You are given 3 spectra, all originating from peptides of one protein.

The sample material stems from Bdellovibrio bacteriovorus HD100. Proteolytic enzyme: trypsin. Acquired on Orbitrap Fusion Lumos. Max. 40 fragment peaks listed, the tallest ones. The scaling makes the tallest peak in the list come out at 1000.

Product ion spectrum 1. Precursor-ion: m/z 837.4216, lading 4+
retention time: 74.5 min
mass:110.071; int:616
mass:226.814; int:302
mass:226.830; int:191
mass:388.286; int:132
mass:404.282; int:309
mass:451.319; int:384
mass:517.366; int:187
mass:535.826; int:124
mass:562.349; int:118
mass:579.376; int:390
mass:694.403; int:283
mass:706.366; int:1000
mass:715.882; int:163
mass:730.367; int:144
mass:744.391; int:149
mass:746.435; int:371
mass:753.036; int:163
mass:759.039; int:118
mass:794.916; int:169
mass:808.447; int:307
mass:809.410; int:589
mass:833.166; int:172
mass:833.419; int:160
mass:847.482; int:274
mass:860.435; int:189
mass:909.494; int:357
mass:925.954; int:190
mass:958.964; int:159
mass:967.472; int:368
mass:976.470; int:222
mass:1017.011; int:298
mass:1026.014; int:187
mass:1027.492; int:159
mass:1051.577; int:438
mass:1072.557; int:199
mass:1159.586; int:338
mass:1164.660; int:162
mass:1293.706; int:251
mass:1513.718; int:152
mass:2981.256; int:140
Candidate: (+304.21)-VLNDTFGIEHGTMMTVHSYTNDQK(+304.21)
How sure: confident
Not ruled out: -
Peaks accounted for: 451.319 is y1 | 579.376 is y2 | 694.403 is y3 | 808.447 is y4 | 909.494 is y5 | 1072.557 is y6 | 1159.586 is y7 | 958.964 is y14^2 | 1027.492 is y15^2 | 404.282 is b1 | 517.366 is b2 | 746.435 is b4 | 847.482 is b5 | 1051.577 is b7 | 1164.660 is b8 | 1293.706 is b9 | 715.882 is b10^2 | 744.391 is b11^2 | 794.916 is b12^2 | 860.435 is b13^2 | 925.954 is b14^2 | 1026.014 is b16^2 | 759.039 is b18^3 | 562.349 is y2-17 | 967.472 is b15-18^2 | 1017.011 is b16-18^2 | 833.166 is precursor-17^4 | 110.071 is immonium H | 833.419 is precursor-17^4+i

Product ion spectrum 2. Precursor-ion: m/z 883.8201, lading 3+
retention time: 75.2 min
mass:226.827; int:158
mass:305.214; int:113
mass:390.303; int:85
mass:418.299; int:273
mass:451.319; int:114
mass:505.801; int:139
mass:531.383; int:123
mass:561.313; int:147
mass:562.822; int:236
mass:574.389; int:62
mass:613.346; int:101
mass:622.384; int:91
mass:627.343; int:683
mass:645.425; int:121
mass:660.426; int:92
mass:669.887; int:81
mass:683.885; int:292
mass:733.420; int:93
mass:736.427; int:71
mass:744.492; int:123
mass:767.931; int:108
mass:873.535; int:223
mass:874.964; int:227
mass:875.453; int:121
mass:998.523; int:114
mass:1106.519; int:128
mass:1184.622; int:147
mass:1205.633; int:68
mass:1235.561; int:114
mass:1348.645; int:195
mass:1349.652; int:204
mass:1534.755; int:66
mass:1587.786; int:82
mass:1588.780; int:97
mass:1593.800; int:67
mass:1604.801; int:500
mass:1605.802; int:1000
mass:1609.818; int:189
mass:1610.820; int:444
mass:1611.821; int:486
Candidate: (+304.21)-GVLAVEHNELVSVDFNGNK(+304.21)
How sure: confident
Not ruled out: -
Peaks accounted for: 451.319 is y1 | 622.384 is y3 | 736.427 is y4 | 998.523 is y6 | 1184.622 is y8 | 574.389 is b3 | 645.425 is b4 | 744.492 is b5 | 873.535 is b6 | 505.801 is b7^2 | 562.822 is b8^2 | 627.343 is b9^2 | 683.885 is b10^2 | 733.420 is b11^2 | 767.931 is b12-18^2 | 305.214 is intact tag
Likely also present: (+304.21)-LLENTSNESWLR (2+), giving 531.383 is b2 | 561.313 is y4 | 660.426 is b3 | 1106.519 is y9 | 1205.633 is b8 | 1235.561 is y10 | 1348.645 is y11

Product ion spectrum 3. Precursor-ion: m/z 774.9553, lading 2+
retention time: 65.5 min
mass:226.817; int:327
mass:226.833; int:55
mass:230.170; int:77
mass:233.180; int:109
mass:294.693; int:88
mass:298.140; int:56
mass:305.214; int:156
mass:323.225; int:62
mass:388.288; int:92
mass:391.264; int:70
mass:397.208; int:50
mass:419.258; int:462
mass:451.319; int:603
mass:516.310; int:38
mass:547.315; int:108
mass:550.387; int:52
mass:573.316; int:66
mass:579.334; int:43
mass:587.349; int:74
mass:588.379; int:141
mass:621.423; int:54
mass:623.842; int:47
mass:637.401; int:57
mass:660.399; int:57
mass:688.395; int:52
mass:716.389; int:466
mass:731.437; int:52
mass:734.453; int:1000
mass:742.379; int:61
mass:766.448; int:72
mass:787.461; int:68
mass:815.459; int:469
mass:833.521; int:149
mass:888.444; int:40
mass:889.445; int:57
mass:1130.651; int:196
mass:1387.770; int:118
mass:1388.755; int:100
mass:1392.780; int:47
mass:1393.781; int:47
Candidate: (+304.21)-NPAEVPWK(+304.21)
How sure: confident
Not ruled out: -
Peaks accounted for: 451.319 is y1 | 637.401 is y2 | 734.453 is y3 | 833.521 is y4 | 1130.651 is y7 | 419.258 is b1 | 516.310 is b2 | 587.349 is b3 | 716.389 is b4 | 815.459 is b5 | 391.264 is a1 | 688.395 is a4 | 787.461 is a5 | 766.448 is precursor-17^2 | 298.140 is internal PAE | 397.208 is internal PAEV | 305.214 is intact tag

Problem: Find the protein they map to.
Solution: Glyceraldehyde-3-phosphate dehydrogenase (gapdh, Q6MP20).

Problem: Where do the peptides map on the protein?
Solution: NPAEVPWK (78-85), VLNDTFGIEHGTMMTVHSYTNDQK (163-186), GVLAVEHNELVSVDFNGNK (271-289).

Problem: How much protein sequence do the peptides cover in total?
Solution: 15% (51 of 335 residues).